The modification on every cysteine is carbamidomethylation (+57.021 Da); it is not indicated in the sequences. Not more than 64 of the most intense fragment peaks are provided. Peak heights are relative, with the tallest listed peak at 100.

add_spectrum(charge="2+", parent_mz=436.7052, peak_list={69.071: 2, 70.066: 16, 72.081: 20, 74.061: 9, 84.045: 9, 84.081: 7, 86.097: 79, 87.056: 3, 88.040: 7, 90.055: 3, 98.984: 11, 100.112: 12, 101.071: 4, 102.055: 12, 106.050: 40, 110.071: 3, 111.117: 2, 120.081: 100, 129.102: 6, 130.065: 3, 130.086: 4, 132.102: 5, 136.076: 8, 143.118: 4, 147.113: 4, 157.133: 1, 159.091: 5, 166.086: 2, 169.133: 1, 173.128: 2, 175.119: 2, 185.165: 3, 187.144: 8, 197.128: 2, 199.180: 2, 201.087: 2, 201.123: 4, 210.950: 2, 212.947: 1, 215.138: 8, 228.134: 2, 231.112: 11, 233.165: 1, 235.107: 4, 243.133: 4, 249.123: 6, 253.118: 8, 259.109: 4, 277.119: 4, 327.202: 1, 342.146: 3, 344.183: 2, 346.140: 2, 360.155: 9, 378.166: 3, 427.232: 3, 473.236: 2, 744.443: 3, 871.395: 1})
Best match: EFTLEFS
Match probability: 80%
Other contenders: none found
Ions assigned: 120.081 -> F immonium, 86.097 -> L/I immonium, 106.050 -> y1, 102.055 -> a1, 360.155 -> b3-H2O, 74.061 -> T immonium, 84.045 -> E-H2O immonium, 187.144 -> TL-CO internal, 215.138 -> TL internal, 253.118 -> y2, 88.040 -> y1-H2O, 249.123 -> a2, 259.109 -> b2-H2O, 243.133 -> LE internal, 235.107 -> y2-H2O, 277.119 -> b2, 378.166 -> b3, 473.236 -> b4-H2O, 197.128 -> TL-H2O internal, 344.183 -> TLE internal

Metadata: The sample material stems from Mus musculus. The sample: strain: NOD; material: pancreatic islets. Proteolysis: trypsin. Run on timsTOF. Charge deconvolution was applied to those fragments whose charge was readable.